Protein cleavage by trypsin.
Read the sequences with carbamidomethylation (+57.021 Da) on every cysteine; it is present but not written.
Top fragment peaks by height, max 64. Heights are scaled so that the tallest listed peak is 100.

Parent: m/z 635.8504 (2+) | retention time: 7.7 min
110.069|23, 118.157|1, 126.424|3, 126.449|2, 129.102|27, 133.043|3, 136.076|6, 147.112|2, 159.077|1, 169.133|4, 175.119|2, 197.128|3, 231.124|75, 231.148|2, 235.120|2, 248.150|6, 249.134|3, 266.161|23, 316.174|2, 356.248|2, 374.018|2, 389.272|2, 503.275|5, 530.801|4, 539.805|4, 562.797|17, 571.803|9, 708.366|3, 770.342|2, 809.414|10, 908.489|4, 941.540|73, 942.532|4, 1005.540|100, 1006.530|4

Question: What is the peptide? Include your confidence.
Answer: KHPVTSLVM[Oxidation]SR
Conf.: 99%

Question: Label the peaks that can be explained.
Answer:
y9 1005.540
y9-CH4SO 941.540
immonium H 110.069
b2 266.161
y10-H2O++ 562.797
y7 809.414
y10++ 571.803
b2-H2O 248.150
y9++ 503.275
y8 908.489
internal-PV-CO 169.133
y10-CH4SO++ 539.805
y6 708.366
internal-PV 197.128
b2-NH3 249.134
y1 175.119
internal-HP 235.120

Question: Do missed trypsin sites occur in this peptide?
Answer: 1, C-terminal to K1.